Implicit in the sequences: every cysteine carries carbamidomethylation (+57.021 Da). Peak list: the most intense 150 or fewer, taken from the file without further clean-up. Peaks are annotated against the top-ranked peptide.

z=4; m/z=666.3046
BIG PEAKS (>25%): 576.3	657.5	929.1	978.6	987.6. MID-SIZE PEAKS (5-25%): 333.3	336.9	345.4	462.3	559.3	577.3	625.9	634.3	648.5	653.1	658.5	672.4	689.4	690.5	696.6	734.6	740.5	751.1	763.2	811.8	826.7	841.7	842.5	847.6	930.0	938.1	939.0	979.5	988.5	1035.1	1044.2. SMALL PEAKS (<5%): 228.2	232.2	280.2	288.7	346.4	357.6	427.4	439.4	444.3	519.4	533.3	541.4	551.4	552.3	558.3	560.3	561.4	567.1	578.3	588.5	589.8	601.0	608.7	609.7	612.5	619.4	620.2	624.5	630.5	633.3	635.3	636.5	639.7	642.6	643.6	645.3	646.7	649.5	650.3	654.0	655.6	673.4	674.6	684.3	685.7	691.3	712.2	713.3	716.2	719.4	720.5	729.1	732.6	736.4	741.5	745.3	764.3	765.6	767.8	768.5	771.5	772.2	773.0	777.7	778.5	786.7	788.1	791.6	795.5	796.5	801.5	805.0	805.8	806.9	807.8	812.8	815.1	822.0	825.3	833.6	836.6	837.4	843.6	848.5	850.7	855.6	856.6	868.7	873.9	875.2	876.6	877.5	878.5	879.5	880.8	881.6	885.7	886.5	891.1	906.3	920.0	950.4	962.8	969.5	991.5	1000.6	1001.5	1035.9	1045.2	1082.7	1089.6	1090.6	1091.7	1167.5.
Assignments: 333.3: y3+; 462.3: y4+; 576.3: y5+; 689.4: y6+; 938.1: b15++; 987.6: b16++; 929.1: b15-H2O++; 978.6: b16-H2O++; 1035.1: b17-H2O++; 734.6: b18+++ or y18-NH3+++; 577.3: y5+ M+1
Peptide: EDTVYMDKEEERGEYVLNETGR
Posterior probability: 0.99
PTMs: none | Molecular formula: C111H172N30O44S | Monoisotopic mass: 2661.1864 Da | Precursor mass error: +1.1 ppm | Cleavages seen: 5 of 21 | Neutral mass: 2661.189 Da | Residues whose order the peaks leave open: E1-Y15, T20-R22

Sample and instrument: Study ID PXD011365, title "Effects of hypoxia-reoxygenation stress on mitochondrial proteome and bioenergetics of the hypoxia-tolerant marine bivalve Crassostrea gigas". Organism(s): Magallana gigas. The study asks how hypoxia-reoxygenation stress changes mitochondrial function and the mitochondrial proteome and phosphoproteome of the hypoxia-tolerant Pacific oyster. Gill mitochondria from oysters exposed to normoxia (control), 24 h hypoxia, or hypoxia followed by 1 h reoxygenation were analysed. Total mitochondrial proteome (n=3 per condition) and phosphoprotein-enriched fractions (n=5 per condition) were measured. Conditions of this sample: material: gill mitochondria; extract: phosphoprotein-enriched mitochondrial proteins. The digest was prepared with trypsin. The fragment scans are low resolution (about ±0.5 m/z).